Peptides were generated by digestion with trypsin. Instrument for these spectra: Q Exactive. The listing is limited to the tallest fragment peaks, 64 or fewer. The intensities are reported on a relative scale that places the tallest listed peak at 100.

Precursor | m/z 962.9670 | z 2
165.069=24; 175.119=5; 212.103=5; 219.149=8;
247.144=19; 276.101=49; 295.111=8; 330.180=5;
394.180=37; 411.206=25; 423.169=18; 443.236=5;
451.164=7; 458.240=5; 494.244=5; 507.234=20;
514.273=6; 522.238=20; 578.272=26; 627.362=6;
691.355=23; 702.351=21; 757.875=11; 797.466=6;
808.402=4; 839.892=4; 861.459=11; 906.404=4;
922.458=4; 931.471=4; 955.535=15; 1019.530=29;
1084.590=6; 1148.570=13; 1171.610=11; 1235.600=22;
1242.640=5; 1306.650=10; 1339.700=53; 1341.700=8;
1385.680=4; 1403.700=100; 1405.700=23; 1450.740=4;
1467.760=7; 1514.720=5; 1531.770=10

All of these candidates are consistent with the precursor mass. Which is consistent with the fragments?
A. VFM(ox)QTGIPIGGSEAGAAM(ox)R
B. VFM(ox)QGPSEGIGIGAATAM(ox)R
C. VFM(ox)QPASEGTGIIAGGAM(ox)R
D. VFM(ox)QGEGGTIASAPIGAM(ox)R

VFM(ox)QPASEGTGIIAGGAM(ox)R, labeled C. Count of matched b and y ions: 8 for A, 9 for B, 16 for C and 8 for D.

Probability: 0.99
Peak labels: 175.119 -> y1, 219.149 -> a2, 247.144 -> b2, 276.101 -> M(ox)Q internal, 295.111 -> FM(ox) internal, 330.180 -> b3-CH4SO, 394.180 -> b3, 423.169 -> FM(ox)Q internal, 443.236 -> y5-CH4SO, 458.240 -> b4-CH4SO, 494.244 -> a4, 507.234 -> y5, 514.273 -> y6-CH4SO, 522.238 -> b4, 578.272 -> y6, 691.355 -> y7, 702.351 -> y15++, 797.466 -> y9-CH4SO, 839.892 -> y17++, 861.459 -> y9, 906.404 -> b8, 955.535 -> y11-CH4SO, 1019.530 -> y11, 1148.570 -> y12, 1171.610 -> y13-CH4SO, 1235.600 -> y13, 1242.640 -> y14-CH4SO, 1306.650 -> y14, 1339.700 -> y15-CH4SO, 1385.680 -> y15-H2O, 1403.700 -> y15, 1467.760 -> y16-CH4SO, 1514.720 -> b16-H2O